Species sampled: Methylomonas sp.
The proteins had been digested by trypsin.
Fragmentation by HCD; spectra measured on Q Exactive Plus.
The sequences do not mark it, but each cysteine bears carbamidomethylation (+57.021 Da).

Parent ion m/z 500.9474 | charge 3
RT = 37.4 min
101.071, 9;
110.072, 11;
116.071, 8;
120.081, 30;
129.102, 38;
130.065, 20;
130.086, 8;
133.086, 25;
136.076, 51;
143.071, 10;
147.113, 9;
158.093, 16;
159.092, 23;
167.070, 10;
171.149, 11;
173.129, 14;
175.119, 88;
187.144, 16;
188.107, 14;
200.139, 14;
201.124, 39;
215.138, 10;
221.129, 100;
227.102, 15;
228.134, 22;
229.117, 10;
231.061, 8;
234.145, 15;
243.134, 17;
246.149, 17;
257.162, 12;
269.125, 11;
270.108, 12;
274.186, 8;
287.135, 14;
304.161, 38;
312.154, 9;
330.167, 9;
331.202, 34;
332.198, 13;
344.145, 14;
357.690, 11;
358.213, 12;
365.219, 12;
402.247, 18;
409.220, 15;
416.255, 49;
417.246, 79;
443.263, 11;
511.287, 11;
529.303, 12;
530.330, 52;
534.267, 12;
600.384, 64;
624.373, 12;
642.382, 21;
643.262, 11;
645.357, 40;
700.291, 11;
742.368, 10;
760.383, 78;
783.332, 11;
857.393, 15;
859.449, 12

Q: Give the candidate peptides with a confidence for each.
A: AKLESLVDDLIER - 98%

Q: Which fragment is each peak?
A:
158.093  y1-NH3
175.119  y1
200.139  b2
287.135  y2-NH3
304.161  y2
312.154  internal-LES-H2O
330.167  internal-LES
344.145  internal-DDL
417.246  y3
511.287  b5-H2O
529.303  b5
530.330  y4
624.373  b6-H2O
642.382  b6
645.357  y5
742.368  y6-H2O
760.383  y6
859.449  y7

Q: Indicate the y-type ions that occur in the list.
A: y1, y2, y3, y4, y5, y6 and y7.